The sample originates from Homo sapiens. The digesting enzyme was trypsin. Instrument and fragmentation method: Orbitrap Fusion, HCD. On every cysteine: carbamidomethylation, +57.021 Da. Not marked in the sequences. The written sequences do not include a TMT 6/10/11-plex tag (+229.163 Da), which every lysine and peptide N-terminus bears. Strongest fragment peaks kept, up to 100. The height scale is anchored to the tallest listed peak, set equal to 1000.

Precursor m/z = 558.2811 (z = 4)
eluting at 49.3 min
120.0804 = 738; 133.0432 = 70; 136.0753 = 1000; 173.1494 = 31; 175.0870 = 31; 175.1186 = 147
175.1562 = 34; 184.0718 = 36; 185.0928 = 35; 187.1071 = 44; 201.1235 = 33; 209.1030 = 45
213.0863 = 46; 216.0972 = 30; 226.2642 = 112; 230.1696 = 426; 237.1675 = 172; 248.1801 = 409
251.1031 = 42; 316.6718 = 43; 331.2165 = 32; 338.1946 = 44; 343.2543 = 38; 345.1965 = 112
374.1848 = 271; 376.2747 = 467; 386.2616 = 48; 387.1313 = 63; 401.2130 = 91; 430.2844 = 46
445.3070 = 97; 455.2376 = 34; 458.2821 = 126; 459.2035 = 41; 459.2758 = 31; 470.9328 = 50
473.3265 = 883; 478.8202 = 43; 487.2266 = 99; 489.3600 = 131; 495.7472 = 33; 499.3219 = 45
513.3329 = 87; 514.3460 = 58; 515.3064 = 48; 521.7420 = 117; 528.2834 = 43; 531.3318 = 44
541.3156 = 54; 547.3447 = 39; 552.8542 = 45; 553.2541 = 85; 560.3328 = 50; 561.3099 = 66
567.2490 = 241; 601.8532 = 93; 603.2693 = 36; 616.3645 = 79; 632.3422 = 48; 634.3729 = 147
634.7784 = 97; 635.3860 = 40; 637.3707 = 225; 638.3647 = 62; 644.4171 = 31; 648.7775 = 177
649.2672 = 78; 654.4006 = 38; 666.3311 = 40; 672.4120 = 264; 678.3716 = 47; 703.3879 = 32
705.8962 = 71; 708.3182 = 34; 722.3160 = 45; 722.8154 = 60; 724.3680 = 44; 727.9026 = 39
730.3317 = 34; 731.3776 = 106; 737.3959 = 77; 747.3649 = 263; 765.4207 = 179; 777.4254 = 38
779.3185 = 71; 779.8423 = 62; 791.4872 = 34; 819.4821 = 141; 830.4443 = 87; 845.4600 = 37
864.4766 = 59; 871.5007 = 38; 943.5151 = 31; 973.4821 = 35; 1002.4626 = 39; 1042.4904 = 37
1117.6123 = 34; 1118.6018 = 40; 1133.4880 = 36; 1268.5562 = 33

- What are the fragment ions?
  376.2747 is y1 +K | 473.3265 is y2 +P | 237.1675 is y2++ | 632.3422 is b3 +RMD | 316.6718 is b3++ | 747.3649 is b4 +D | 374.1848 is b4++ | 487.2266 is b6++ +PE | 1133.4880 is b7 +C | 567.2490 is b7++ | 648.7775 is b8++ +Y | 722.3160 is b9++ +F | 730.3317 is b4-NH3 | 185.0928 is int. DP-CO | 201.1235 is int. SL | 213.0863 is int. DP | 387.1313 is int. PEC | 120.0804 is Imm-F | 133.0432 is Imm-C(cam) | 136.0753 is Imm-Y | 230.1696 is cleaved tag | 722.8154 is b9++ isotope

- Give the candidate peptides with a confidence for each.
  RMDDPECYFNSLPK [near certain]

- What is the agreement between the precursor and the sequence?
  With a calculated m/z of 558.2814, the error comes to -0.5 ppm.